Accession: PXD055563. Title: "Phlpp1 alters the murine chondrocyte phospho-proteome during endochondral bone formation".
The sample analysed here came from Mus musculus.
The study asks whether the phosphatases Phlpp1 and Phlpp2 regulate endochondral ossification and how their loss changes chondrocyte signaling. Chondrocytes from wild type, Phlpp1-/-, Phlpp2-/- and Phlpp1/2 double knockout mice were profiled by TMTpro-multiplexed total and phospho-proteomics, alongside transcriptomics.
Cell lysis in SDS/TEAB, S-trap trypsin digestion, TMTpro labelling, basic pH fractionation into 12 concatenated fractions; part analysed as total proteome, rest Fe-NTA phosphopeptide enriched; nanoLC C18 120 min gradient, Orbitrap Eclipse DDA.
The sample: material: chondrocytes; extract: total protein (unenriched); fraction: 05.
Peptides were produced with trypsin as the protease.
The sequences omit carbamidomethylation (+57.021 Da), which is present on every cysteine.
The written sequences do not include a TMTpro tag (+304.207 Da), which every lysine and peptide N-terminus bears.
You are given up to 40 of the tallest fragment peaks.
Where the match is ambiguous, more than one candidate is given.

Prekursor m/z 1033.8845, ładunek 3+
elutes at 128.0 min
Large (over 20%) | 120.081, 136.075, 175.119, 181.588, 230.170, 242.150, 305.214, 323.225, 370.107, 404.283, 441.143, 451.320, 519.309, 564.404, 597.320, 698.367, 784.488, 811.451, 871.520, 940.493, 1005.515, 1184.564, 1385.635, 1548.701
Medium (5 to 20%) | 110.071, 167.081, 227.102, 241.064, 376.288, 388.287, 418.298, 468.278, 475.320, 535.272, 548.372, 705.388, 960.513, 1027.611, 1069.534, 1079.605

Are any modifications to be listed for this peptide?
Negative.

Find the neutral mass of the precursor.
By the relation M = (m/z − 1.00728) × 3, M is 3098.632 Da.

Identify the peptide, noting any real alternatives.
YETLEEDSNYVLQLAGVSGYLK (prob. 0.99)

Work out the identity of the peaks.
451.320 (y1), 1548.701 (b10), 811.451 (b4), 940.493 (b5), 698.367 (b3), 305.214 (whole tag), 136.075 (imm(Y)), 564.404 (y2), 242.150 (int. LQ), 871.520 (y5), 784.488 (y4), 1385.635 (b9), 1184.564 (b7), 597.320 (b2), 1027.611 (y7), 1069.534 (b6), 468.278 (b1)

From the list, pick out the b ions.
b1, b2, b3, b4, b5, b6, b7, b9 and b10.

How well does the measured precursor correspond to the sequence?
+0.3 ppm, based on a calculated m/z of 1033.8842.

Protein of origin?
Carbohydrate sulfotransferase 11 (Chst11, Q9JME2), residues 279 to 300.

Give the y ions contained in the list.
y1, y2, y4, y5 and y7.